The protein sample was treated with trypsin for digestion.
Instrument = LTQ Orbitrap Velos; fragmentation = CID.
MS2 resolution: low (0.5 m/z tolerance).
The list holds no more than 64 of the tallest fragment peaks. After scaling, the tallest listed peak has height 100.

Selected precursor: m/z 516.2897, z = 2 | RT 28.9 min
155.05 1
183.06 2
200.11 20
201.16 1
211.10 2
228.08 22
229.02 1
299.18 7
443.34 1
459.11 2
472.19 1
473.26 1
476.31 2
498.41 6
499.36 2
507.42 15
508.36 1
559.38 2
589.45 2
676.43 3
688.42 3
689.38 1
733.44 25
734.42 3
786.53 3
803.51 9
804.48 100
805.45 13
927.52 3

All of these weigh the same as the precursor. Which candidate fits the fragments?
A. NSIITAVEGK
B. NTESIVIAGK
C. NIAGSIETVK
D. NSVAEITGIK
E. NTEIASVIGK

NIAGSIETVK, choice C.

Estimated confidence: very high, 99%
Fragment assignments: 804.48 [y8], 733.44 [y7], 228.08 [b2], 200.11 [a2], 507.42 [prec-H2O++], 805.45 [y8 isotope], 299.18 [b3], 676.43 [y6], 734.42 [y7 isotope], 476.31 [y4], 211.10 [b2-NH3]